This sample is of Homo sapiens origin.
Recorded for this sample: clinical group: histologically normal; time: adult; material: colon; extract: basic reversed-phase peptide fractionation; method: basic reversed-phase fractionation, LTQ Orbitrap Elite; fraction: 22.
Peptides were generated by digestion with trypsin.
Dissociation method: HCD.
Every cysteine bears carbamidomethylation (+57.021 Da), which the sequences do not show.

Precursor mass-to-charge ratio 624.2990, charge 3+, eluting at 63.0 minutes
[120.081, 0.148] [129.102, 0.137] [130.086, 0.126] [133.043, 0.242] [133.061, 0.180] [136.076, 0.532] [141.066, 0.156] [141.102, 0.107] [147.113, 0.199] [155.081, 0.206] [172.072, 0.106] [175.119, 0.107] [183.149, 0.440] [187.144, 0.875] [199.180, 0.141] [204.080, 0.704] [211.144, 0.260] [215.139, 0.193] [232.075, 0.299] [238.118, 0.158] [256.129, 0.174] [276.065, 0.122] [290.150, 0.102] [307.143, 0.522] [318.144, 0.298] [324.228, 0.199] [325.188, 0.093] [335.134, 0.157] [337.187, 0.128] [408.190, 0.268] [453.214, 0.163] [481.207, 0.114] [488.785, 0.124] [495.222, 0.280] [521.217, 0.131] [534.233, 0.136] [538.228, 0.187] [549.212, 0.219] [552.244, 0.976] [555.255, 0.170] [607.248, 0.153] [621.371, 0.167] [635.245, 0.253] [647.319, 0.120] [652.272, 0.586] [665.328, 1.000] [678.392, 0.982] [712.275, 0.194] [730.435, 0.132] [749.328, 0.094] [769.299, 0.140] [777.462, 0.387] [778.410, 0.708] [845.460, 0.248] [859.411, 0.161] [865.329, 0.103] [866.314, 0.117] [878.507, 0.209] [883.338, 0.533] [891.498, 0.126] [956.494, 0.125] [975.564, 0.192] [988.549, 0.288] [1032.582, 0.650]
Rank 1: CAPGYYGNPLLIGSTCK
Conf.: 99%
Alternatives: none close
Chemical formula: C82H127N21O25S2
Monoisotopic mass: 1869.8753 Da
Mass error: -0.1 ppm
Share of listed intensity explained: 61%
Bond coverage: 13 of 16
Protein match: Laminin subunit alpha-4 (LAMA4, Q16363)
Species: Homo sapiens
Stretches of unproven order: C1-A2, P3-Y5
Matched peaks:
[120.081, 0.148] [?] [129.102, 0.137] [y1-H2O+] [130.086, 0.126] [y1-NH3+] [133.043, 0.242] [a1+] [133.061, 0.180] [?] [136.076, 0.532] [imm Y] [141.066, 0.156] [?] [141.102, 0.107] [?] [147.113, 0.199] [y1+] [155.081, 0.206] [int(PG)] [172.072, 0.106] [int(GN)] [175.119, 0.107] [?] [183.149, 0.440] [int(PL-CO)] [187.144, 0.875] [?] [199.180, 0.141] [?] [204.080, 0.704] [a2+] [211.144, 0.260] [int(PL)] [215.139, 0.193] [?] [232.075, 0.299] [b2+] [238.118, 0.158] [?] [256.129, 0.174] [?] [276.065, 0.122] [?] [290.150, 0.102] [?] [307.143, 0.522] [y2+] [318.144, 0.298] [int(PGY)] [324.228, 0.199] [int(PLL)] [325.188, 0.093] [int(NPL)] [335.134, 0.157] [int(YGN)] [337.187, 0.128] [?] [408.190, 0.268] [y3+] [453.214, 0.163] [?] [481.207, 0.114] [int(PGYY)] [488.785, 0.124] [?] [495.222, 0.280] [y4+] [521.217, 0.131] [a5+] [534.233, 0.136] [y5-H2O+] [538.228, 0.187] [int(PGYYG)] [549.212, 0.219] [b5+] [552.244, 0.976] [y5+] [555.255, 0.170] [?] [607.248, 0.153] [?] [621.371, 0.167] [?] [635.245, 0.253] [?] [647.319, 0.120] [y6-H2O+] [652.272, 0.586] [int(PGYYGN)] [665.328, 1.000] [y6+] [678.392, 0.982] [?] [712.275, 0.194] [b6+] [730.435, 0.132] [?] [749.328, 0.094] [?] [769.299, 0.140] [b7+] [777.462, 0.387] [?] [778.410, 0.708] [y7+] [845.460, 0.248] [?] [859.411, 0.161] [?] [865.329, 0.103] [b8-H2O+] [866.314, 0.117] [b8-NH3+] [878.507, 0.209] [?] [883.338, 0.533] [b8+] [891.498, 0.126] [y8+] [956.494, 0.125] [?] [975.564, 0.192] [?] [988.549, 0.288] [y9+] [1032.582, 0.650] [?]